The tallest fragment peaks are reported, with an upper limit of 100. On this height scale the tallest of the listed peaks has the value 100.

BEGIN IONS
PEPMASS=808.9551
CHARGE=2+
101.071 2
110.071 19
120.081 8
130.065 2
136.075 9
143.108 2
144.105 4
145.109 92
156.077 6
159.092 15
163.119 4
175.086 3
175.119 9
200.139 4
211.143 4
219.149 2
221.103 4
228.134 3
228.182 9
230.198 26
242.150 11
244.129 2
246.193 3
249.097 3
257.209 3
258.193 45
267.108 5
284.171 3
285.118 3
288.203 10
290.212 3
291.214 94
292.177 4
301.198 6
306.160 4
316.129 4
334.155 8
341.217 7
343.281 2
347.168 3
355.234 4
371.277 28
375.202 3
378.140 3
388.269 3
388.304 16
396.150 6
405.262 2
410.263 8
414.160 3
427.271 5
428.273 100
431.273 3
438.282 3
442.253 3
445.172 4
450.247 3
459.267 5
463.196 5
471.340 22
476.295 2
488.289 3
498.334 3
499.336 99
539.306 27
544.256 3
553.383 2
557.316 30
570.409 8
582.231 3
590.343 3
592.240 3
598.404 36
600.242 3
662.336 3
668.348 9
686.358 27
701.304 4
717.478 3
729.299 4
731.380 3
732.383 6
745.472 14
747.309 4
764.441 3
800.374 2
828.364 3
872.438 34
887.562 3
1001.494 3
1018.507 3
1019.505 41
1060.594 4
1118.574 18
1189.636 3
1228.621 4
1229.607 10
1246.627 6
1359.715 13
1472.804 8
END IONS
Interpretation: [+144.1021]-ILQVFWEEHK[+144.1021]
Match confidence: firm, 99%
Chemical formula: C72[13C]6H117N17[15N]2O18
Error: -0.6 ppm
Cleavages seen: 9 of 9
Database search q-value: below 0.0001
Species: Mus musculus
Peak assignments:
428.273 y2
499.336 b3
291.214 y1
145.109 cleaved tag
258.193 b1
1019.505 y6
598.404 b4
872.438 y5
557.316 y3
371.277 b2
539.306 y3-H2O
686.358 y4
230.198 a1
471.340 a3
110.071 immonium H
1118.574 y7
159.092 immonium W
745.472 b5
1359.715 y9
242.150 int(LQ)
1229.607 y8-NH3
668.348 y4-H2O
410.263 y2-H2O
334.155 int(FW)
120.081 immonium F
570.409 a4
341.217 int(LQV)
1246.627 y8
396.150 int(EEH)
267.108 int(EH)
463.196 int(FWE)
316.129 int(WE)
1228.621 y8-H2O
445.172 int(WEE)
306.160 int(FW-CO)
1060.594 b7
200.139 int(QV-CO)
378.140 int(EEH-H2O)
1189.636 b8
1001.494 y6-H2O
582.231 int(WEEH)
228.134 int(QV)
375.202 int(QVF)
717.478 a5
592.240 int(FWEE)
488.289 int(LQVF)
249.097 int(EH-H2O)
343.281 a2
101.071 immonium Q

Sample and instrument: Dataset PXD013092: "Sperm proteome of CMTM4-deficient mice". Source organism: Mus musculus. Sample conditions: material: sperm; itraq mix: Cmtm4 knockout and wild type. Proteolysis was carried out with trypsin. Instrument: Q Exactive.